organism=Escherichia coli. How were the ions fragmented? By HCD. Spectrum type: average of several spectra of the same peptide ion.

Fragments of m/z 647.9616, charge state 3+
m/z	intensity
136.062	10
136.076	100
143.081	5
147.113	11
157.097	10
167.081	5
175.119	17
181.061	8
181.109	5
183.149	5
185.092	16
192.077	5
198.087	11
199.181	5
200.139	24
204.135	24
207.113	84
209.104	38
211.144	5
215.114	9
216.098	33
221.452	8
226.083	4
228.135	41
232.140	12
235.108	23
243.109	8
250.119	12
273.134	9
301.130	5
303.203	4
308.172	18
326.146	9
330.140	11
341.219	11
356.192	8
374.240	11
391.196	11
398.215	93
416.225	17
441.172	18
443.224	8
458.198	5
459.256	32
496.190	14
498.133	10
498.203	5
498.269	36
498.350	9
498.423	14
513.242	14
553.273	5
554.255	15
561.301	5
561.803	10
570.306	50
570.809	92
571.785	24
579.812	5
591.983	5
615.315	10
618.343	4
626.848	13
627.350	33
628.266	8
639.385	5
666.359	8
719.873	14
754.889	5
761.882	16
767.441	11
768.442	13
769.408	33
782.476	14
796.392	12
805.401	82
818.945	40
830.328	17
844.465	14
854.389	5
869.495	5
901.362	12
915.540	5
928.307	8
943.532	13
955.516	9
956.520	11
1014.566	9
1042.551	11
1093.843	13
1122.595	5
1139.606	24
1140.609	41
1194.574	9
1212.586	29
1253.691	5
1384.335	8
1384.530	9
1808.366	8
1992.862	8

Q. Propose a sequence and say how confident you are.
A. {"AYSGVRPLVASDDDPS(ph)GR": 0.98}

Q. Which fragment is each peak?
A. {"y(1)": 175.119, "y(2)": 232.140, "y(4)": 496.190, "y(8)": 928.307, "y(16)^2": 854.389, "b(2)": 235.108, "b(8)": 844.465, "b(9)": 943.532, "b(10)": 1014.566, "y(2)-NH3": 215.114, "y(4)-H3PO4": 398.215, "y(5)-H3PO4": 513.242, "y(6)-H3PO4": 628.266, "y(8)-H3PO4": 830.328, "y(9)-H3PO4": 901.362, "y(15)-H3PO4^2": 761.882, "y(16)-H3PO4^2": 805.401, "a(2)": 207.113, "a(9)": 915.540, "imm(Y)": 136.076}